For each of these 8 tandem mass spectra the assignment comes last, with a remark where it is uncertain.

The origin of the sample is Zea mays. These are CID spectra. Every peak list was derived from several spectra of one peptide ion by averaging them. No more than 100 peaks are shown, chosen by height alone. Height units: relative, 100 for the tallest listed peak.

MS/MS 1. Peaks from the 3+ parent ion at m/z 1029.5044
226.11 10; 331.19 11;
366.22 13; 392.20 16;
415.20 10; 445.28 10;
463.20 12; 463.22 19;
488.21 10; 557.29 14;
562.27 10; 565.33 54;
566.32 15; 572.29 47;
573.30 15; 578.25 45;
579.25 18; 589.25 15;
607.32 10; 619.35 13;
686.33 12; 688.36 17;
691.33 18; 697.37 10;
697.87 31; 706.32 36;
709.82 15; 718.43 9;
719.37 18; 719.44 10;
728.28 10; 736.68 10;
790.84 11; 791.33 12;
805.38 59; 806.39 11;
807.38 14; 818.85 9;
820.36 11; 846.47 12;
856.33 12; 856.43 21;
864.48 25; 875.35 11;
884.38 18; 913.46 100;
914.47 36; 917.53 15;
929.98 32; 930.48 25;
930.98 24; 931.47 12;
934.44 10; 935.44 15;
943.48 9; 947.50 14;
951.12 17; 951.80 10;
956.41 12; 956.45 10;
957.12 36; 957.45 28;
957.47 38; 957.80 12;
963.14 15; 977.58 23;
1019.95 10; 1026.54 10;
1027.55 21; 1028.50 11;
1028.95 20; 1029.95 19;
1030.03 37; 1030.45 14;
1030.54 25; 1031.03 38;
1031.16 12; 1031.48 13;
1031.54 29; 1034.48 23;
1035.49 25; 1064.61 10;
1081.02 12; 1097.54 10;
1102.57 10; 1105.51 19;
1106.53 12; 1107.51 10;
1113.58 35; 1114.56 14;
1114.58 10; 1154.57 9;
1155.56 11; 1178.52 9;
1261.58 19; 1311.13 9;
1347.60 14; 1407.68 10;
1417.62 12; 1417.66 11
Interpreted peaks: 392.20 = y3 | 463.22 = y4 | 565.33 = b6 | 566.32 = b6 isotope | 578.25 = y5 | 579.25 = y5 isotope | 691.33 = y6 | 719.44 = b8 | 790.84 = y14++ | 791.33 = y14++ isotope | 805.38 = y7 | 806.39 = y7 isotope | 917.53 = b10 | 934.44 = y8 | 1035.49 = y9 | 1064.61 = b11 | 1106.53 = y10 | 1261.58 = y24++ | 1311.13 = y25++ | 1347.60 = y12-NH3
Top hit: TVPPAVPGVVFLSGGQSEEEATQ(+0.98)NLDAMNK
Reliability: 0.50
Also possible: TVPPAVPGVVFLSGGQ(+0.98)SEEEATQNLDAMNK (0.25); TVPPAVPGVVFLSGGQSEEEATQN(+0.98)LDAMNK (0.25)

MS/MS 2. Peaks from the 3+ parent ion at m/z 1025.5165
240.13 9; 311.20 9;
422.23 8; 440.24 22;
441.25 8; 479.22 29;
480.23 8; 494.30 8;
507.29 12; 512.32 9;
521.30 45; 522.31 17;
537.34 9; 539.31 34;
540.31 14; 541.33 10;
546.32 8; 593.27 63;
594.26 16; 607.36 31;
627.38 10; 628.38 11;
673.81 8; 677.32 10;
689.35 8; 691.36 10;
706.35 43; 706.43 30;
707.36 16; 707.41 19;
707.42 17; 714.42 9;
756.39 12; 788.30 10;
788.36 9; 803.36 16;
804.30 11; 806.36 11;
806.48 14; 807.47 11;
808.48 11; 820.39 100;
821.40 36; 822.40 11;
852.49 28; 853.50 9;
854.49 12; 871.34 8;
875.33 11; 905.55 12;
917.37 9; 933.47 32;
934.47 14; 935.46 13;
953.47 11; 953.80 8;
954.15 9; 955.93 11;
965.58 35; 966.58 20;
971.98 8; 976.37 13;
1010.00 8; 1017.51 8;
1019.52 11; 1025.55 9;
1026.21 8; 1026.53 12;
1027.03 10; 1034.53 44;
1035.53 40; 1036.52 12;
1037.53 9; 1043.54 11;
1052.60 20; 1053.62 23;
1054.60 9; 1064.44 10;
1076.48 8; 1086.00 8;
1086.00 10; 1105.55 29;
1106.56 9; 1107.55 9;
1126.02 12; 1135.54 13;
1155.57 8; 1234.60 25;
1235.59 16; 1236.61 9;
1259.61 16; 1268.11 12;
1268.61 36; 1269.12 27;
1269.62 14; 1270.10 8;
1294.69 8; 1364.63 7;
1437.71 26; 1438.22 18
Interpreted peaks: 240.13 = int(PAA) | 422.23 = b5-H2O | 440.24 = b5 | 441.25 = b5 isotope | 479.22 = y4 | 480.23 = y4 isotope | 507.29 = int(PAAVPA) | 521.30 = b6-H2O | 522.31 = b6-H2O isotope | 539.31 = b6 | 540.31 = b6 isotope | 593.27 = y5 | 594.26 = y5 isotope | 627.38 = int(PAVVFL) | 673.81 = y12-NH3++ | 706.35 = y6 | 707.36 = y6 isotope | 707.41 = b8 | 756.39 = y7-CH4SO | 803.36 = y7-NH3 | 806.48 = b9 | 807.47 = b9 isotope | 808.48 = b9 2nd isotope | 820.39 = y7 | 821.40 = y7 isotope | 822.40 = y7 2nd isotope | 905.55 = b10 | 933.47 = y8 | 934.47 = y8 isotope | 1017.51 = y9-NH3 | 1019.52 = prec-H2O+++ | 1034.53 = y9 | 1035.53 = y9 isotope | 1036.52 = y9 2nd isotope | 1037.53 = y9 3rd isotope | 1052.60 = b11 | 1053.62 = b11 isotope | 1076.48 = y20-H2O++ | 1105.55 = y10 | 1106.56 = y10 isotope | 1107.55 = y10 2nd isotope | 1126.02 = y21-H2O++ | 1234.60 = y11 | 1235.59 = y11 isotope | 1236.61 = y24-CH4SO++ | 1259.61 = y24-H2O++ | 1268.61 = y24++ | 1269.12 = y24++ isotope | 1269.62 = y24++ 2nd isotope | 1270.10 = y24++ 3rd isotope | 1437.71 = y28++ | 1438.22 = y28++ isotope
Top hit: TVPAAVPAVVFLSGGQ(+0.98)SEEEATLNLNAM(+15.99)NK
Reliability: 0.99

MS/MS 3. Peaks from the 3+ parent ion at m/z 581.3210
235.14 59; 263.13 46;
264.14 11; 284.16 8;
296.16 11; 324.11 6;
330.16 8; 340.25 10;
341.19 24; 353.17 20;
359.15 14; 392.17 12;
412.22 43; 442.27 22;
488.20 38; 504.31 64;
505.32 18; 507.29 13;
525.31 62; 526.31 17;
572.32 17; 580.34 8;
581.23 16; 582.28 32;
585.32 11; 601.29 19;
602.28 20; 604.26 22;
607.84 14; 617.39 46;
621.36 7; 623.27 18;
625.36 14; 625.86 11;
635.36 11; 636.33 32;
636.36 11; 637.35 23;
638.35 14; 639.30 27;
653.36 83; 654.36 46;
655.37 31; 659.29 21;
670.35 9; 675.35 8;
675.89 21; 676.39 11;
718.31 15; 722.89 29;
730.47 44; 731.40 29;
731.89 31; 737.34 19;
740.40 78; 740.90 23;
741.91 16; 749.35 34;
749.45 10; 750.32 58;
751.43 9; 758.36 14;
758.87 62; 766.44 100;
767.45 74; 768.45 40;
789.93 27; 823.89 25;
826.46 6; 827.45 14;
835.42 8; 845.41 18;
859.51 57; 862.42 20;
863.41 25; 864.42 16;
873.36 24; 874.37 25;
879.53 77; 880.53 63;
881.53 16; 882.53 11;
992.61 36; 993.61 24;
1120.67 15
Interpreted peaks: 235.14 = a2 | 263.13 = b2 | 264.14 = b2 isotope | 284.16 = y2 | 330.16 = int(VET) | 340.25 = int(LLL) | 341.19 = y3 | 359.15 = int(TQ(+0.98)Q) | 392.17 = b3 | 412.22 = y4 | 525.31 = y5 | 526.31 = y5 isotope | 604.26 = b5-H2O | 625.36 = y11++ | 625.86 = y11++ isotope | 636.33 = y6-NH3 | 653.36 = y6 | 654.36 = y6 isotope | 655.37 = y6 2nd isotope | 675.89 = y12++ | 676.39 = y12++ isotope | 731.40 = y13-H2O++ | 731.89 = y13-NH3++ | 740.40 = y13++ | 740.90 = y13++ isotope | 750.32 = b6 | 766.44 = y7 | 767.45 = y7 isotope | 768.45 = y7 2nd isotope | 789.93 = y14++ | 845.41 = b7-H2O | 863.41 = b7 | 864.42 = b7 isotope | 879.53 = y8 | 880.53 = y8 isotope | 881.53 = y8 2nd isotope | 882.53 = y8 3rd isotope | 992.61 = y9 | 993.61 = y9 isotope | 1120.67 = y10
Top hit: YVETQ(+0.98)QLLLQIAGHK
Reliability: 0.90
Also possible: YVETQQ(+0.98)LLLQIAGHK (0.05)

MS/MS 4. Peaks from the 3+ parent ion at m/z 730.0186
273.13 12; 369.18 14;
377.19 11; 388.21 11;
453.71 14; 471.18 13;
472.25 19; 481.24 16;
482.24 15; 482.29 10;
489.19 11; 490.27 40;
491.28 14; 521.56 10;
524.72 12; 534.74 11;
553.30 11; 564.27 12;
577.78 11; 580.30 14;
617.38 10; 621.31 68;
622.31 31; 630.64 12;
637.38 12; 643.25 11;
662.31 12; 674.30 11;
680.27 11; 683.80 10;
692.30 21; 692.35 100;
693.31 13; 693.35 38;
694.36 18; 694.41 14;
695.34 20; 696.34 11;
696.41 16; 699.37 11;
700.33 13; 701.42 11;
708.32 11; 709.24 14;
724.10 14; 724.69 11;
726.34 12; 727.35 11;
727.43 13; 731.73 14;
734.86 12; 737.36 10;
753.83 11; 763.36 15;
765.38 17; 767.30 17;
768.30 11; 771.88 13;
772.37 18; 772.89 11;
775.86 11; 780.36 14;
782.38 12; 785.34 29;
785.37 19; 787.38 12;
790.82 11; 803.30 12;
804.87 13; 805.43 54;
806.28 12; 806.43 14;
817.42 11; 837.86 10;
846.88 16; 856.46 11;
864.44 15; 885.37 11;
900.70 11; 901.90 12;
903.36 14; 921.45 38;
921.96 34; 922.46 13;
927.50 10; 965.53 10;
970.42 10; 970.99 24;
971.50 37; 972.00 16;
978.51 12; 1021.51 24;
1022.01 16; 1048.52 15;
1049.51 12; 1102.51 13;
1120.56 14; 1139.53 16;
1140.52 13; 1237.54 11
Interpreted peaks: 377.19 = y3 | 481.24 = b4 | 490.27 = y4 | 491.28 = y4 isotope | 580.30 = b5 | 621.31 = y5 | 622.31 = y5 isotope | 692.35 = y6 | 693.35 = y6 isotope | 694.36 = y6 2nd isotope | 695.34 = b6 | 696.34 = b6 isotope | 782.38 = b7 | 804.87 = y15++ | 805.43 = y7 | 806.43 = y7 isotope | 1048.52 = y9 | 1049.51 = y9 isotope | 1102.51 = y10-NH3 | 1237.54 = b12-NH3
Top hit: VAYFVN(+0.98)SGTEANELAMLMAR
Reliability: 0.85
Also possible: VAYFVNSGTEAN(+0.98)ELAMLMAR (0.15)

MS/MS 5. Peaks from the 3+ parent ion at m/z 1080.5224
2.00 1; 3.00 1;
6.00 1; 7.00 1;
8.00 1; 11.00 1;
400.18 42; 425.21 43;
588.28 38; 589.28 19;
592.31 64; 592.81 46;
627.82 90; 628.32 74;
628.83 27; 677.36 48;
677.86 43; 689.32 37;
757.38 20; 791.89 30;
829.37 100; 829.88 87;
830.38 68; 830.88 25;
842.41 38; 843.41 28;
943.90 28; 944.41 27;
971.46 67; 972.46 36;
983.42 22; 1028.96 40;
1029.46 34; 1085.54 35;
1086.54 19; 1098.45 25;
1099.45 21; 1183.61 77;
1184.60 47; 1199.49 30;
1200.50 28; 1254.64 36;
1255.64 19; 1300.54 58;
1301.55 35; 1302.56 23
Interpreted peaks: 400.18 = int(AVND) | 425.21 = y3 | 588.28 = y4 | 589.28 = y4 isotope | 689.32 = y5 | 829.37 = y13++ | 829.88 = y13++ isotope | 830.38 = y13++ 2nd isotope | 830.88 = y13++ 3rd isotope | 842.41 = b8 | 843.41 = b8 isotope | 943.90 = y15++ | 944.41 = y15++ isotope | 971.46 = b9 | 972.46 = b9 isotope | 983.42 = y7 | 1028.96 = y17++ | 1029.46 = y17++ isotope | 1098.45 = y8 | 1099.45 = y8 isotope | 1183.61 = b11 | 1184.60 = b11 isotope | 1199.49 = y9 | 1200.50 = y9 isotope | 1254.64 = b12 | 1255.64 = b12 isotope | 1300.54 = y10 | 1301.55 = y10 isotope | 1302.56 = y10 2nd isotope
Top hit: VALQSEDVELVAVNDPFITTDYMTYMFK
Reliability: 0.90

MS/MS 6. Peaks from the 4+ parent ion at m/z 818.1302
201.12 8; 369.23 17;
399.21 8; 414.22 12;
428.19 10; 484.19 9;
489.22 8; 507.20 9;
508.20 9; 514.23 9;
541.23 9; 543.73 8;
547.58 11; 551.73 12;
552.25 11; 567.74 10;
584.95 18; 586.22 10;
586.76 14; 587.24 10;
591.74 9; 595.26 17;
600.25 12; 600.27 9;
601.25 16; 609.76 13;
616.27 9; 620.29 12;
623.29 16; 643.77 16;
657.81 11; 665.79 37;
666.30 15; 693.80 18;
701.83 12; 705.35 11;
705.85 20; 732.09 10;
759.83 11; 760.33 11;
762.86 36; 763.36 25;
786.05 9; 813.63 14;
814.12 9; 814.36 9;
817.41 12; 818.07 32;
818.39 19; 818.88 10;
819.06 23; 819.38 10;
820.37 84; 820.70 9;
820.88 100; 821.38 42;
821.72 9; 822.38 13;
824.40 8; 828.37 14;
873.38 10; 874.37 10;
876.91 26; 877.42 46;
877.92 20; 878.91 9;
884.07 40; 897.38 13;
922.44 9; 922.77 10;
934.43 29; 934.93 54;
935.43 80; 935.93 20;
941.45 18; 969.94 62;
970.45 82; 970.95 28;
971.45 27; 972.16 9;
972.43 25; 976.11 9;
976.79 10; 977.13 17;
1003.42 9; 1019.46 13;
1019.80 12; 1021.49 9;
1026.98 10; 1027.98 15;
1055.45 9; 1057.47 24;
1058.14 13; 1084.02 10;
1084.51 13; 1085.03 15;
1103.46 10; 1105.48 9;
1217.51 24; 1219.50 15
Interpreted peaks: 484.19 = int(THNM) | 507.20 = b4 | 543.73 = b9-NH3++ | 552.25 = b9++ | 584.95 = y15+++ | 601.25 = b10-NH3++ | 609.76 = b10++ | 620.29 = b5 | 623.29 = y16+++ | 701.83 = b12++ | 705.35 = y12++ | 762.86 = y13++ | 763.36 = y13++ isotope | 813.63 = prec-H2O++++ | 820.37 = y14++ | 820.88 = y14++ isotope | 821.38 = y14++ 2nd isotope | 828.37 = y7 | 873.38 = b15++ | 876.91 = y15++ | 877.42 = y15++ isotope | 877.92 = y15++ 2nd isotope | 884.07 = y23+++ | 934.43 = y16++ | 934.93 = y16++ isotope | 935.43 = y16++ 2nd isotope | 935.93 = y16++ 3rd isotope | 941.45 = y8 | 969.94 = y17++ | 970.45 = y17++ isotope | 970.95 = y17++ 2nd isotope | 971.45 = y17++ 3rd isotope | 972.43 = b8 | 976.11 = y25+++ | 1057.47 = y27+++ | 1084.02 = y19++ | 1084.51 = y19++ isotope | 1085.03 = y19++ 2nd isotope | 1103.46 = b9
Top hit: VDEYITHNMN(+0.98)LADIN(+0.98)DAFHLLHEGGC(+57.02)LR
Reliability: 0.90
Also possible: VDEYITHN(+0.98)MNLADIN(+0.98)DAFHLLHEGGC(+57.02)LR (0.05)

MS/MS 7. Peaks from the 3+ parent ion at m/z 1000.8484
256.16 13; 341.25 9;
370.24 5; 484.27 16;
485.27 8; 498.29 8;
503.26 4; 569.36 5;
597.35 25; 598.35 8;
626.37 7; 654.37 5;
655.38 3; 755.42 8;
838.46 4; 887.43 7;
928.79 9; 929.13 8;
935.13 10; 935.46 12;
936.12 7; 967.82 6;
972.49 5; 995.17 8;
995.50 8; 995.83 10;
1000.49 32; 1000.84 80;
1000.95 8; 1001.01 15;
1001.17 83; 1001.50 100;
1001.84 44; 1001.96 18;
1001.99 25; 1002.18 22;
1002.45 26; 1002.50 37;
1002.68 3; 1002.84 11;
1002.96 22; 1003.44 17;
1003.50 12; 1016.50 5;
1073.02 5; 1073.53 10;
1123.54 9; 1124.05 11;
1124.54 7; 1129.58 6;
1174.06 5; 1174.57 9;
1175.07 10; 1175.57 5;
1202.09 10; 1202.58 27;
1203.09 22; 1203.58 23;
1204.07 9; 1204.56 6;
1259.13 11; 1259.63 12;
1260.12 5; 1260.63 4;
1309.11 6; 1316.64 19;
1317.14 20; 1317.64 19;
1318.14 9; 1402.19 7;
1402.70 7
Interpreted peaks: 256.16 = b3 | 484.27 = b5 | 485.27 = b5 isotope | 503.26 = y5 | 569.36 = a6 | 597.35 = b6 | 598.35 = b6 isotope | 654.37 = b7 | 655.38 = b7 isotope | 755.42 = b8 | 838.46 = b9-H2O | 887.43 = y18++ | 967.82 = y30+++ | 972.49 = y20++ | 995.17 = prec-NH3+++ | 995.50 = prec-NH3+++ isotope | 995.83 = prec-NH3+++ 2nd isotope | 1000.84 = prec+++ | 1001.17 = prec+++ isotope | 1001.50 = prec+++ 2nd isotope | 1001.84 = prec+++ 3rd isotope | 1073.02 = y22++ | 1073.53 = y22++ isotope | 1123.54 = y23++ | 1124.05 = y23++ isotope | 1124.54 = y23++ 2nd isotope | 1129.58 = y11 | 1174.06 = y24++ | 1174.57 = y24++ isotope | 1175.07 = y24++ 2nd isotope | 1175.57 = y24++ 3rd isotope | 1202.58 = y25++ | 1203.09 = y25++ isotope | 1203.58 = y25++ 2nd isotope | 1204.07 = y25++ 3rd isotope | 1259.13 = y26++ | 1259.63 = y26++ isotope | 1260.12 = y26++ 2nd isotope | 1260.63 = y26++ 3rd isotope | 1316.64 = y27++ | 1317.14 = y27++ isotope | 1317.64 = y27++ 2nd isotope | 1318.14 = y27++ 3rd isotope
Top hit: VVGIDLGTTNSAVAAMEGGKPTIVTN(+0.98)AEGAR
Reliability: 0.90

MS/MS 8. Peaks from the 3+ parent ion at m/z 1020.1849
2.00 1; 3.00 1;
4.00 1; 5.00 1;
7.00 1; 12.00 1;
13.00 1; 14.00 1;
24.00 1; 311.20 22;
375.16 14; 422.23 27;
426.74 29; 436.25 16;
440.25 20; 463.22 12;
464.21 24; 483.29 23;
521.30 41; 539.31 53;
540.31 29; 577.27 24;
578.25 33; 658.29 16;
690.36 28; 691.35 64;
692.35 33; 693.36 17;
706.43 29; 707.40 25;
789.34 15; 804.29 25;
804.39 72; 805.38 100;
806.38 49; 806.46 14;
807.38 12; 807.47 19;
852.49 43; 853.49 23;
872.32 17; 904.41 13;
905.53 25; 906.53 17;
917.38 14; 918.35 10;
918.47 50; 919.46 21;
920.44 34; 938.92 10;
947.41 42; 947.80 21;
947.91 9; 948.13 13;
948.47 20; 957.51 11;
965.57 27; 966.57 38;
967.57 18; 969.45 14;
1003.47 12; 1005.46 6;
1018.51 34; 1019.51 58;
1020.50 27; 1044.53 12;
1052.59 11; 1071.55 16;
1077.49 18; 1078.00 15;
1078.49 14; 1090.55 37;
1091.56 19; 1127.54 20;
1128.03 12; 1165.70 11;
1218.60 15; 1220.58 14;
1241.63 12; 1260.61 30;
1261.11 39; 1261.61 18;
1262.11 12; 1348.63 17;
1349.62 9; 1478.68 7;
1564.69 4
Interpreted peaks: 375.16 = y3-NH3 | 422.23 = b5-H2O | 436.25 = int(PAAVP) | 440.25 = b5 | 463.22 = y4 | 521.30 = b6-H2O | 539.31 = b6 | 540.31 = b6 isotope | 577.27 = y5 | 690.36 = y6 | 707.40 = b8 | 805.38 = y7 | 806.38 = y7 isotope | 806.46 = b9 | 807.38 = y7 2nd isotope | 905.53 = b10 | 906.53 = b10 isotope | 918.47 = y8 | 919.46 = y8 isotope | 938.92 = y18-NH3++ | 947.41 = y18++ | 947.91 = y18++ isotope | 1052.59 = b11 | 1077.49 = y20++ | 1078.00 = y20++ isotope | 1078.49 = y20++ 2nd isotope | 1090.55 = y10 | 1091.56 = y10 isotope | 1165.70 = b12 | 1260.61 = y24++ | 1261.11 = y24++ isotope | 1261.61 = y24++ 2nd isotope | 1262.11 = y24++ 3rd isotope | 1348.63 = y12 | 1349.62 = y12 isotope | 1564.69 = y14
Top hit: TVPAAVPAVVFLSGGQSEEEATLN(+0.98)LNAMNK
Reliability: 0.50
Also possible: TVPAAVPAVVFLSGGQSEEEATLNLN(+0.98)AMNK (0.30); TVPAAVPAVVFLSGGQSEEEATLNLNAMN(+0.98)K (0.20)